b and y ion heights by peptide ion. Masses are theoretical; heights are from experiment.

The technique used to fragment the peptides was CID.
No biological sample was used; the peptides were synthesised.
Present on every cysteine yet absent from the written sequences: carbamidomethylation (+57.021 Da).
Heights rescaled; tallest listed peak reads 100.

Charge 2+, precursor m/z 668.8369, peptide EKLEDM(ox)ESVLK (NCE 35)
258.14	7	b2
260.20	10	y2
308.15	1	b5^2
359.27	3	y3
371.23	15	b3
419.20	1	y7^2
446.19	16	b7^2
446.30	16	y4
500.27	8	b4
539.24	1	b9^2
540.27	4	y9^2
575.34	9	y5
595.78	2	b10^2
604.32	21	y10^2
615.30	67	b5
722.38	100	y6
762.33	1	b6
837.40	36	y7
891.38	5	b7
966.44	44	y8
978.41	2	b8
1077.48	9	b9
1079.53	69	y9
1190.56	12	b10
1207.62	1	y10

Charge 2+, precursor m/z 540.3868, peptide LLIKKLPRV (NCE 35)
227.18	30	b2
274.19	1	y2
340.26	9	b3
355.27	1	b6^2
370.76	50	y6^2
371.24	50	y3
403.80	1	b7^2
427.30	73	y7^2
468.35	23	b4
481.85	60	b8^2
484.32	64	y4
596.45	10	b5
612.42	100	y5
709.53	12	b6
740.51	43	y6
853.60	18	y7
962.69	4	b8
966.68	1	y8

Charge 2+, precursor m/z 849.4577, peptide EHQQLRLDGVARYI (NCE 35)
267.11	2	b2
295.17	2	y2
395.17	3	b3
397.21	4	y7^2
451.27	4	y3
453.25	1	b7^2
522.30	4	y4
523.23	4	b4
539.28	3	b9^2
588.35	3	y10^2
621.37	5	y5
624.33	1	b11^2
636.31	15	b5
678.39	100	y6
702.38	28	b12^2
716.41	5	y12^2
783.91	15	b13^2
792.41	8	b6
793.42	55	y7
905.50	3	b7
906.50	6	y8
1020.52	91	b8
1062.61	1	y9
1077.54	1	b9
1175.69	1	y10
1176.61	2	b10
1247.65	2	b11
1303.75	1	y11

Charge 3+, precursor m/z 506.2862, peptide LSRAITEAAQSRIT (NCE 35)
179.12	1	b3^2
195.13	1	y3^2
201.12	1	b2
233.15	4	y2
271.18	1	b5^2
302.67	8	y5^2
321.70	1	b6^2
338.19	6	y6^2
357.22	2	b3
373.71	4	y7^2
386.22	6	b7^2
389.25	9	y3
421.74	18	b8^2
428.26	2	b4
438.23	2	y8^2
457.26	42	b9^2
476.28	32	y4
521.29	15	b10^2
541.35	4	b5
564.80	9	b11^2
604.34	35	y5
642.85	63	b12^2
675.38	12	y6
699.40	100	b13^2
702.38	2	y13^2
746.42	4	y7
771.44	5	b7
842.47	7	b8
875.46	1	y8
913.51	4	b9
976.51	1	y9

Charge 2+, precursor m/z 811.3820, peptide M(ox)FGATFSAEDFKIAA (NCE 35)
274.18	3	y3
295.11	7	b2
352.13	8	b3
397.21	1	y7^2
402.27	10	y4
423.17	9	b4
476.24	1	y9^2
524.22	8	b5
549.34	11	y5
600.30	1	y11^2
664.33	15	y13^2
664.37	15	y6
671.29	13	b6
674.80	16	b12^2
731.34	99	b13^2
737.86	1	y14^2
758.32	52	b7
766.86	100	b14^2
793.41	20	y7
829.35	4	b8
864.45	11	y8
951.48	25	y9
958.40	12	b9
1073.42	18	b10
1098.55	20	y10
1199.59	18	y11
1220.49	25	b11
1270.63	5	y12
1327.65	11	y13
1348.59	22	b12
1461.67	3	b13
1474.72	1	y14
1532.71	1	b14

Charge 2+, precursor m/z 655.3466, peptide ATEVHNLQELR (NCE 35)
288.20	28	y2
302.13	8	b3
326.66	1	b6^2
383.20	4	b7^2
401.20	4	b4
417.25	11	y3
447.23	1	b8^2
455.25	49	y7^2
504.78	37	y8^2
538.26	22	b5
545.30	26	y4
568.29	2	b10^2
569.30	21	y9^2
619.83	16	y10^2
658.39	5	y5
765.39	12	b7
772.43	83	y6
893.45	10	b8
909.49	100	y7
1008.56	14	y8
1022.49	25	b9
1135.57	10	b10
1137.60	5	y9
1238.65	1	y10

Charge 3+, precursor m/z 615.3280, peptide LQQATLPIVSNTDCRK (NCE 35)
232.13	1	y3^2
242.15	7	b2
303.21	1	y2
340.16	1	y5^2
370.21	2	b3
397.18	1	y6^2
440.70	1	y7^2
441.25	2	b4
463.24	1	y3
490.23	1	y8^2
542.29	1	b5
546.78	1	y9^2
595.30	6	y10^2
655.38	1	b6
679.32	1	y5
702.37	13	y12^2
737.89	25	y13^2
752.43	1	b7
793.36	16	y6
801.92	100	y14^2
865.51	1	b8
880.39	1	y7
964.58	1	b9
979.46	1	y8
1092.55	1	y9
1189.60	1	y10
1381.73	1	b13
1541.76	1	b14

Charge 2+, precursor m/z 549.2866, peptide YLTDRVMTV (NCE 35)
219.13	36	y2
277.15	31	b2
303.18	1	y5^2
325.17	1	b5^2
350.17	11	y3
378.20	4	b3
411.21	6	y7^2
440.22	10	b7^2
449.24	14	y4
490.75	100	b8^2
493.23	13	b4
605.34	4	y5
649.33	7	b5
720.37	10	y6
748.40	20	b6
821.42	85	y7
879.44	81	b7
934.50	1	y8
980.49	21	b8

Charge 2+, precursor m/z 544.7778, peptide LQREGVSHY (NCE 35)
182.08	2	y1
242.15	3	b2
253.12	1	y4^2
319.14	16	y2
342.20	1	b6^2
346.16	1	y6^2
385.71	1	b7^2
398.25	5	b3
406.17	16	y3
424.21	2	y7^2
454.24	100	b8^2
488.24	7	y8^2
505.24	1	y4
527.29	35	b4
562.26	4	y5
584.32	3	b5
683.38	42	b6
691.30	3	y6
770.42	40	b7
847.41	8	y7
907.47	7	b8
975.46	1	y8

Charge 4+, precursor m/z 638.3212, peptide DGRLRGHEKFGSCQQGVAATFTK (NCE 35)
198.12	1	y3^2
200.12	1	b5^3
219.13	1	b6^3
248.16	6	y2
264.81	1	b7^3
284.16	1	y5^2
328.19	3	b6^2
329.16	1	b3
350.52	3	b9^3
369.21	1	y7^2
395.23	9	y3
396.71	10	b7^2
397.72	3	y8^2
418.55	1	b11^3
442.24	1	b4
447.57	4	b12^3
461.24	13	b8^2
461.75	13	y9^2
496.28	15	y4
500.91	8	b13^3
525.28	7	b9^2
525.78	7	y10^2
543.60	22	b14^3
543.94	20	y15^3
567.31	24	y5
586.95	100	y16^3
598.34	8	b5
598.82	8	b10^2
605.29	56	b16^3
605.80	56	y11^2
627.33	18	b11^2
638.31	1	b17^3
638.35	1	y6
649.31	3	y12^2
655.36	1	b6
661.99	19	b18^3
670.84	6	b12^2
703.68	5	y19^3
719.35	4	b20^3
737.42	23	y7
741.38	5	y20^3
750.86	5	b13^2
751.36	7	y14^2
792.42	4	b7
794.44	84	y8
812.42	4	y22^3
814.89	23	b14^2
815.41	23	y15^2
878.92	5	b15^2
907.43	9	b16^2
921.46	2	b8
922.50	18	y9
948.46	2	y17^2
976.97	2	y18^2
992.48	3	b18^2
1049.56	1	b9
1050.56	2	y10
1078.52	1	b20^2
1111.56	1	y20^2
1152.06	1	b21^2
1297.62	1	y12

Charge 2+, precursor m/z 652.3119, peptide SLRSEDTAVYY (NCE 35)
182.08	1	y1
201.12	1	b2
287.15	1	b5^2
345.14	54	y2
357.22	1	b3
395.19	1	b7^2
430.71	1	b8^2
444.21	3	y3
444.26	3	b4
480.24	13	b9^2
515.25	1	y4
552.25	1	y9^2
561.77	70	b10^2
573.30	1	b5
616.30	1	y5
688.33	2	b6
731.32	1	y6
789.37	2	b7
860.37	10	y7
860.41	10	b8
947.40	1	y8
959.48	100	b9
1103.50	1	y9
1122.54	10	b10

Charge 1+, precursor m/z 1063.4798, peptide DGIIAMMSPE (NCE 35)
332.15	1	y3
399.22	1	b4
463.19	1	y4
470.26	3	b5
594.23	3	y5
601.30	10	b6
665.26	4	y6
732.34	23	b7
778.35	3	y7
819.37	100	b8
891.43	1	y8
916.43	29	b9
948.45	4	y9